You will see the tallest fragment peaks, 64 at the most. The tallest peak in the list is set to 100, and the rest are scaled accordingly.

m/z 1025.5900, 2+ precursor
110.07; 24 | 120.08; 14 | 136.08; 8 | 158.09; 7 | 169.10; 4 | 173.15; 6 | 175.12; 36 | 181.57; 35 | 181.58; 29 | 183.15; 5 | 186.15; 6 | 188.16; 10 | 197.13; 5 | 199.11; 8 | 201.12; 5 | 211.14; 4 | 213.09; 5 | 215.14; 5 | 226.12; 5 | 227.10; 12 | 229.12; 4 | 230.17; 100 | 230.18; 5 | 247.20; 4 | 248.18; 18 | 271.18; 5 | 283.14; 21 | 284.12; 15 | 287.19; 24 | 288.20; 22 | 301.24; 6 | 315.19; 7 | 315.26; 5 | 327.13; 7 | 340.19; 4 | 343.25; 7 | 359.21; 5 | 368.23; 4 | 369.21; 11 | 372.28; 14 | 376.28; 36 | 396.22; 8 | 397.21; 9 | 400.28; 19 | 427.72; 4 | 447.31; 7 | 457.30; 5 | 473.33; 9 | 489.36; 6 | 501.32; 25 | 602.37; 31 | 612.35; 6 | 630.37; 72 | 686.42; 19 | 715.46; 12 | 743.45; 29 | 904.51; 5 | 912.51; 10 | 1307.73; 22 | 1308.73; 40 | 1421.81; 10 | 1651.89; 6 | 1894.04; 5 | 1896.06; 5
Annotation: y1 at 175.12, y2 at 288.20, y6 at 686.42, y8 at 912.51, y12 at 1307.73, b1 at 287.19, b2 at 400.28, b3 at 501.32, b4 at 630.37, b5 at 743.45, y1-NH3 at 158.09, y2-NH3 at 271.18, b4-H2O at 612.35, a2 at 372.28, a3 at 473.33, a4 at 602.37, a5 at 715.46, internal-PAN at 283.14, internal-PEG at 284.12, internal-EIP at 340.19, internal-IPAN at 396.22, internal-LPEG at 397.21, tag ion at 230.17
Peptide call: (+229.16)-GLTEIPANLPEGIVEIR, probability 99%
Mods: a TMT 6/10/11-plex tag on the N-terminus
Elemental formula: C89[13C]4H157N22[15N]O28
Theoretical neutral mass: 2049.1673 Da
Mass error: -0.9 ppm
Explained intensity: 57%
Cleavages seen: 9 of 16
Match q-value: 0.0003
Measured neutral mass: 2049.165 Da
Order not shown by the fragments: P6-L9, P10-E11, G12-E15

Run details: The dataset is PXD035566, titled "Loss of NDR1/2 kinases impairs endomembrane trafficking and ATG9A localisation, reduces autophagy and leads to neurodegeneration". The sample originates from Mus musculus. Sample conditions: strain: C57BL/6J background; material: hippocampus; time: postnatal day 20; extract: total proteome (phospho-enrichment flow-through), high-pH reversed-phase fraction; tmt mix: 5 control and 5 Ndr1/2 double knockout hippocampi; fraction: high-pH fraction 4. The peptides come from proteins digested with trypsin. The peptide ions were fragmented by HCD; the mass spectrometer was Orbitrap Eclipse.